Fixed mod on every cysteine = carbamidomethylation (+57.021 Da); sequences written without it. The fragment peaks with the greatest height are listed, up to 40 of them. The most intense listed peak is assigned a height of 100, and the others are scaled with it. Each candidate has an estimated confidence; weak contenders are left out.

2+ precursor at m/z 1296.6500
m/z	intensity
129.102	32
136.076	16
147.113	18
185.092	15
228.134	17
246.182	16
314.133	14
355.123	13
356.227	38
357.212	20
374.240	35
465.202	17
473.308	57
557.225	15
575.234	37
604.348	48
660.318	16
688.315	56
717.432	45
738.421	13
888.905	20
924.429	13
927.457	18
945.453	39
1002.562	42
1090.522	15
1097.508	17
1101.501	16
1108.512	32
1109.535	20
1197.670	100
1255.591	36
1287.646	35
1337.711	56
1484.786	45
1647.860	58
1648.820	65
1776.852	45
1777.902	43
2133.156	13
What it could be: {"TTEQDLKEYFSTFGEVLMVQVK": "high, 99%"}
Mods: none; Bonds covered: 13 of 21; From protein: TAR DNA-binding protein 43 (TARDBP, Q13148); Observed mass: 2591.285 Da; Order not shown by the fragments: T1-D5, K7-E8, S11-F13, G14-E15
Matched peaks:
y1-H2O: 129.102
imm. Y: 136.076
y1: 147.113
b2-H2O: 185.092
int. VQ: 228.134
y2: 246.182
b3-H2O: 314.133
y3-H2O: 356.227
y3-NH3: 357.212
y3: 374.240
y4: 473.308
b5-H2O: 557.225
b5: 575.234
y5: 604.348
a6: 660.318
b6: 688.315
y6: 717.432
b15++: 888.905
b8: 945.453
y9: 1002.562
b9: 1108.512
b10: 1255.591
prec-H2O++: 1287.646
y12: 1337.711
y13: 1484.786
y14: 1647.860

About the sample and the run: Taxon: Homo sapiens. The protease here was trypsin. Which fragmentation method? HCD.